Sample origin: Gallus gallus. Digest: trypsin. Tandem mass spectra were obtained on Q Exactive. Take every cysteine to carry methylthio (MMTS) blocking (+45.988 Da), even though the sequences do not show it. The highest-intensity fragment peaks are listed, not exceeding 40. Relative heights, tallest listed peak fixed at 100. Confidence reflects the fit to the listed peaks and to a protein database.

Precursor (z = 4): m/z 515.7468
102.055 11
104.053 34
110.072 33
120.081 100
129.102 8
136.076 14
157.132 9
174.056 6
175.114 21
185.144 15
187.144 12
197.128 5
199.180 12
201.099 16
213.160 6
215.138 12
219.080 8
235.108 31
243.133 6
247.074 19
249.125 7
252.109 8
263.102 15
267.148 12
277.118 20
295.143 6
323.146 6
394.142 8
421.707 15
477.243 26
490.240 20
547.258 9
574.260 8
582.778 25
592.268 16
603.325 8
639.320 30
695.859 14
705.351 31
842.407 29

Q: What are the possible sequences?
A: MDFFELLANHHLDSQSR
How sure: 99%
Other candidates: none

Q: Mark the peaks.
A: 102.055 immonium E, 104.053 immonium M, 110.072 immonium H, 120.081 immonium F, 215.138 EL-CO internal, 219.080 a2+, 235.108 DF-CO internal, 243.133 EL internal, 247.074 b2+, 252.109 NH internal, 263.102 DF internal, 267.148 FF-CO internal, 277.118 FE internal, 295.143 FF internal, 323.146 ANH internal, 394.142 b3+, 421.707 y7++, 477.243 y4+, 490.240 y8++, 547.258 y9++, 574.260 y5-H2O+, 582.778 y10++, 592.268 y5+, 639.320 y11++, 695.859 y12++, 705.351 y6+, 842.407 y7+